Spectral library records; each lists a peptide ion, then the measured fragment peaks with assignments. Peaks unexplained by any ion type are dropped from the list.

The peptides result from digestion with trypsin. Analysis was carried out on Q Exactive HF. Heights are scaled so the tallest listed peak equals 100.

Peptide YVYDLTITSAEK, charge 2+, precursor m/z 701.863
129.102 37 y1-H2O
130.087 5 y1-NH3
136.076 100 imm. Y
147.113 6 y1
159.077 5 internal-SA
235.144 60 a2
263.140 9 b2
329.188 5 y3-H2O
347.194 6 y3
392.182 5 internal-YDL
434.222 14 y4
535.272 15 y5
648.346 6 y6
749.408 11 y7
862.475 7 y8
977.504 5 y9
1140.572 7 y10
Confidence in the match: 0.90